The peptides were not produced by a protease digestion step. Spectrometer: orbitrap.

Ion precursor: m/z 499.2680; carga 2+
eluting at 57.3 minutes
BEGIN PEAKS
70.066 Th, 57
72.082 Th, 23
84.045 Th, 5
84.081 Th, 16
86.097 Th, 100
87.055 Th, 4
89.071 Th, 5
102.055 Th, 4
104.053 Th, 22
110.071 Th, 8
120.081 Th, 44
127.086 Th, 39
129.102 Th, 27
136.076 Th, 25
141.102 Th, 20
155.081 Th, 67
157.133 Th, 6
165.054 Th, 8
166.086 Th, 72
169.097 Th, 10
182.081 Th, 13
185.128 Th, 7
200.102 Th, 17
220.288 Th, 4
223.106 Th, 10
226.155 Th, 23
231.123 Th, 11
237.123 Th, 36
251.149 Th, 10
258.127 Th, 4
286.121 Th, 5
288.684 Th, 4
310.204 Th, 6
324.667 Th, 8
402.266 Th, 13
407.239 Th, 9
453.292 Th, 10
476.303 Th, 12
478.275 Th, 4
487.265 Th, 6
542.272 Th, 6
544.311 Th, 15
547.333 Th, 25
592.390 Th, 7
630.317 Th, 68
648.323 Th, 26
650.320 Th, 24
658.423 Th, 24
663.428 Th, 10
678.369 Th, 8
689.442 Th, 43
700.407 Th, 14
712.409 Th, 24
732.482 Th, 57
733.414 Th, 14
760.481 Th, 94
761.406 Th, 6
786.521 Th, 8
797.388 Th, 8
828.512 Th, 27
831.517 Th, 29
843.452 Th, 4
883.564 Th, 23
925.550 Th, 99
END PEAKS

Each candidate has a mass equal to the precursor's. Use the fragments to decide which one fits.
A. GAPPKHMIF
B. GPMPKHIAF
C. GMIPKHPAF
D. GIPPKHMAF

B - GPMPKHIAF.

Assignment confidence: near certain
Annotated peaks:
ion	m/z
imm(P)	70.066
imm(K-NH3)	84.081
imm(L/I)	86.097
imm(M)	104.053
imm(H)	110.071
imm(F)	120.081
a2	127.086
b2	155.081
internal-IA-CO	157.133
y1	166.086
internal-IA	185.128
internal-PK	226.155
y2	237.123
internal-HI	251.149
a3	258.127
b3	286.121
b6++	324.667
y4	487.265
internal-PKHIA	547.333
b6-H2O	630.317
b6	648.323
y6	712.409
a7	733.414
b7	761.406
y7	843.452
Probably co-isolated: APKRPPLAF (2+, m/z 498.80): b2 169.097, b4 453.292, y5 544.311, y6 700.407, b7 760.481, b8 831.517